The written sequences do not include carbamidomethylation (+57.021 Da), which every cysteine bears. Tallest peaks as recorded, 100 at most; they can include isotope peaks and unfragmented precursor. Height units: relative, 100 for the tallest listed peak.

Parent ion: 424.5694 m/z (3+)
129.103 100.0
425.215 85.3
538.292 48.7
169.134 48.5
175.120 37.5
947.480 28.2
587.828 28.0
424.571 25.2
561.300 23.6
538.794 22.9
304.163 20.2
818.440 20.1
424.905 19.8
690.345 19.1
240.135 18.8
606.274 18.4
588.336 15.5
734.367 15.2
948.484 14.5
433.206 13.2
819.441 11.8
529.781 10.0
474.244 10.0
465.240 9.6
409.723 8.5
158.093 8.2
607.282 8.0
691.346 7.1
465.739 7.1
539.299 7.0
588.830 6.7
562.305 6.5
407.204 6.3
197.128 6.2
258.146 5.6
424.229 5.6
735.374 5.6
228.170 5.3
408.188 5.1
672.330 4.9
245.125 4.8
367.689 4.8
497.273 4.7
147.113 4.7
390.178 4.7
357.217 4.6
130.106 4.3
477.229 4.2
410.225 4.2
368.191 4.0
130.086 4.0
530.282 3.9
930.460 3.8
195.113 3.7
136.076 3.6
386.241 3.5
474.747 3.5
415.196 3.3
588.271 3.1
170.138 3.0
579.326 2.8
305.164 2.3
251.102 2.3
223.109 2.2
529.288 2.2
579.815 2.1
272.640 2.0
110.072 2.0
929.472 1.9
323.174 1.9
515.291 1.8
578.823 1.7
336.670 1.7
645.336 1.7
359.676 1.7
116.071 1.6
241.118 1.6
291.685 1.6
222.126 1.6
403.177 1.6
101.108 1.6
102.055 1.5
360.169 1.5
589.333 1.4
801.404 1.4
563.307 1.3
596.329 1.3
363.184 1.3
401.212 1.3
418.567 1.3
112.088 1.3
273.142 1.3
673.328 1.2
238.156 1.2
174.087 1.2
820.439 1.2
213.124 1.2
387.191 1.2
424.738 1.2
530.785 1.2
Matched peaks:
- 175.120: y1 +R
- 304.163: y2 +E
- 433.206: y3 +E
- 561.300: y4 +K
- 690.345: y5 +E
- 818.440: y6 +K
- 409.723: y6^2+
- 947.480: y7 +E
- 474.244: y7^2+
- 538.292: y8^2+ +K
- 587.828: y9^2+ +V
- 197.128: b2 +PV
- 291.685: b5^2+ +KEK
- 158.093: y1-NH3
- 415.196: y3-H2O
- 272.640: y4-NH3^2+
- 672.330: y5-H2O
- 336.670: y5-H2O^2+
- 401.212: y6-NH3^2+
- 929.472: y7-H2O
- 930.460: y7-NH3
- 465.240: y7-H2O^2+
- 529.288: y8-H2O^2+
- 529.781: y8-NH3^2+
- 578.823: y9-H2O^2+
- 169.134: a2
- 418.567: precursor-H2O^3+
- 424.571: precursor^3+
- 228.170: int VK
- 240.135: int KE-H2O
- 258.146: int KE
- 357.217: int VKE
- 386.241: int KEK
- 387.191: int EKE
- 101.108: immonium K
- 102.055: immonium E
- 112.088: immonium R-NH3
- 170.138: a2 13C
- 273.142: y4-NH3^2+ 13C
- 305.164: y2 13C
- 410.225: y6^2+ 13C
- 424.905: precursor^3+ 13C
- 465.739: y7-H2O^2+ 13C
- 474.747: y7^2+ 13C
- 530.282: y8-NH3^2+ 13C
- 530.785: y8-NH3^2+ 13C2
- 538.794: y8^2+ 13C
- 539.299: y8^2+ 13C2
- 562.305: y4 13C
- 563.307: y4 13C2
- 673.328: y5-H2O 13C
- 691.346: y5 13C
- 819.441: y6 13C
- 820.439: y6 13C2
- 948.484: y7 13C
Interpretation: PVKEKEKEER
Estimated confidence: 90%
Calculated mass: 1270.6881 Da
Organism: Homo sapiens
Neutral mass: 1270.686 Da

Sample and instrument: Biological source: Homo sapiens. Sample conditions: material: cell line; strain: IOSE397. Fragmentation type: HCD.